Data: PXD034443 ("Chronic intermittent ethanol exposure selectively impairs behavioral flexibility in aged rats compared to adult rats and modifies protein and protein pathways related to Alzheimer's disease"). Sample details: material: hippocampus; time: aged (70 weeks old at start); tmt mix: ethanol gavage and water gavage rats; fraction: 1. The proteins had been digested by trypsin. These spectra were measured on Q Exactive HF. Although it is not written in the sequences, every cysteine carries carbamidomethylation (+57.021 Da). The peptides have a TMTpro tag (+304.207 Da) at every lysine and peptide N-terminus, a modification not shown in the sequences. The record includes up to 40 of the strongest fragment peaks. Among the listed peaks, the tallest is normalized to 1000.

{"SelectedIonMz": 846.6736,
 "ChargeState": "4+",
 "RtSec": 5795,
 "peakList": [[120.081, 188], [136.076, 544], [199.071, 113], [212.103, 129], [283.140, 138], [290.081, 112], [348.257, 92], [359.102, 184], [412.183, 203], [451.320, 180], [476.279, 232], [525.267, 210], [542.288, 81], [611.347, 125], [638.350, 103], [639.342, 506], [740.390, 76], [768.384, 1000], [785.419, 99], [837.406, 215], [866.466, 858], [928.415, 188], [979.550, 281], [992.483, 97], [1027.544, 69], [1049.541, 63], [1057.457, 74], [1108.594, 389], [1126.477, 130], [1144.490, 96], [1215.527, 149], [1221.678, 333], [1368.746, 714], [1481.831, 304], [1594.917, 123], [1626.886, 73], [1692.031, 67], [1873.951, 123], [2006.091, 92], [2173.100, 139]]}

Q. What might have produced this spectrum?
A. GGGYECESAYPNAELIFLEIPNIHVMR - 99%

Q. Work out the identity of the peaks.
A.
imm. F	120.081
imm. Y	136.076
int(PN)	212.103
int(PNA)	283.140
int(EC)	290.081
int(PNAE)	412.183
b3	476.279
int(PNAEL)	525.267
y4	542.288
y10++	611.347
y5-NH3	638.350
b4	639.342
a5	740.390
b5	768.384
y7	866.466
b6	928.415
y8	979.550
b7	1057.457
y9	1108.594
b8-H2O	1126.477
b8	1144.490
b9	1215.527
y10	1221.678
y11	1368.746
y12	1481.831
y13	1594.917
y17	2006.091

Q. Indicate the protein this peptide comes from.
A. phosphatidylinositol-3,5-bisphosphate 3-phosphatase (Mtmr1, A0A8I5Y1D5), residues 379 to 405.

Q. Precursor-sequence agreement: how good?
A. The computed m/z is 846.6735; the error is therefore +0.1 ppm.

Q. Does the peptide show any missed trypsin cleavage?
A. Zero.